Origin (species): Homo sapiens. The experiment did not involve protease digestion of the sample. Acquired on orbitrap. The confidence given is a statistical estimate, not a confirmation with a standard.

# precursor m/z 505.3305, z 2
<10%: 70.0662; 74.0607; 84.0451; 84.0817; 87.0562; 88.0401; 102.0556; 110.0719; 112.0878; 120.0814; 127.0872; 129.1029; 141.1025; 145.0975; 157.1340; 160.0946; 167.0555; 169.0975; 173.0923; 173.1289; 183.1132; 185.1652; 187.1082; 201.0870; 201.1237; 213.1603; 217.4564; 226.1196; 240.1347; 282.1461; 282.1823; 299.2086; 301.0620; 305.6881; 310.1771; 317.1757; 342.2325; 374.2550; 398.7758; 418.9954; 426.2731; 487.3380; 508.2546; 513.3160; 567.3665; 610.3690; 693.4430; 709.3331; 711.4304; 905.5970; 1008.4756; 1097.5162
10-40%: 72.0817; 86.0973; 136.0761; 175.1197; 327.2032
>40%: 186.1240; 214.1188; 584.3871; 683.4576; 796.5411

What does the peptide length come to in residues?
Residues: 9.

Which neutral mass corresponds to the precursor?
(m/z − 1.00728) × 2 = 1008.646 Da.

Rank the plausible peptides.
NVIVPLAKR
ID confidence: very high

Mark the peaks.
- 70.0662: P immonium
- 72.0817: V immonium
- 84.0817: K-17 immonium
- 86.0973: L/I immonium
- 87.0562: a1
- 112.0878: R-17 immonium
- 175.1197: y1
- 185.1652: internal-VI-28
- 186.1240: a2
- 213.1603: internal-VI
- 214.1188: b2
- 282.1823: internal-PLA
- 299.2086: a3
- 310.1771: b3-17
- 327.2032: b3
- 342.2325: y6^2
- 374.2550: y3
- 398.7758: y7^2
- 426.2731: b4
- 487.3380: y4
- 567.3665: y5-17
- 584.3871: y5
- 683.4576: y6
- 796.5411: y7

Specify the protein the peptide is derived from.
Chondroitin sulfate N-acetylgalactosaminyltransferase 1 (CSGALNACT1, Q8TDX6), residues 264 to 272.